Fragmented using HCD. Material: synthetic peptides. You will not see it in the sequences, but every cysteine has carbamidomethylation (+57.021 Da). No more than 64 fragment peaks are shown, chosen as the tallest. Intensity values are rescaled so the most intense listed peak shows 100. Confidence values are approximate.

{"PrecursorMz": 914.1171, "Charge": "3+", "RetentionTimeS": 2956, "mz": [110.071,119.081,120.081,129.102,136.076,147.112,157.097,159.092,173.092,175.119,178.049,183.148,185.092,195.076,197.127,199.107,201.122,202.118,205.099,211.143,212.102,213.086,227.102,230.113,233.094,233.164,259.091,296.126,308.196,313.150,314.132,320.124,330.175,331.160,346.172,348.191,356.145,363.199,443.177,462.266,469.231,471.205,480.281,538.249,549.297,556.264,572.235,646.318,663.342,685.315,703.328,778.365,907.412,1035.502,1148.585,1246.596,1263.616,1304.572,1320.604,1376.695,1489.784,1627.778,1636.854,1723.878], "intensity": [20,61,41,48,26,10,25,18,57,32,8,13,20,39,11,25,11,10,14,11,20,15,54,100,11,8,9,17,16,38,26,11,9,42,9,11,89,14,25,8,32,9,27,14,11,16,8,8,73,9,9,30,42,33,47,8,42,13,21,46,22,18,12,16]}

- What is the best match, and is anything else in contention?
  TQTMSPEELSFILDLKEDNSVTSR
Reliability: 0.99
Other candidates: none

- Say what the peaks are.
    120.081 immonium F
  157.097 int(SP-CO)
  175.119 y1
  185.092 int(SP)
  199.107 int(PE-CO)
  201.122 int(LS)
  202.118 a2
  205.099 int(TM-CO)
  212.102 b2-H2O
  213.086 b2-NH3
  227.102 int(PE)
  230.113 b2
  233.094 int(TM)
  259.091 int(EE)
  313.150 b3-H2O
  314.132 b3-NH3
  320.124 int(TMS)
  331.160 b3
  346.172 y3-NH3
  348.191 int(LSF)
  356.145 int(PEE)
  363.199 y3
  443.177 int(SPEE)
  462.266 y4
  469.231 int(PEEL)
  549.297 y5
  556.264 int(PEELS)
  646.318 y6-NH3
  663.342 y6
  703.328 int(PEELSF)
  778.365 y7
  907.412 y8
  1035.502 y9
  1148.585 y10
  1246.596 y11-NH3
  1263.616 y11
  1376.695 y12
  1489.784 y13
  1636.854 y14
  1723.878 y15

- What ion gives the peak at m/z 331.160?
  m/z 331.160 is identified as b3, representing the first 3 residues (TQT), charge 1+.

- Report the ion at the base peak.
  Peak at m/z 230.113, assigned b2: the first 2 residues (TQ), charge 1+.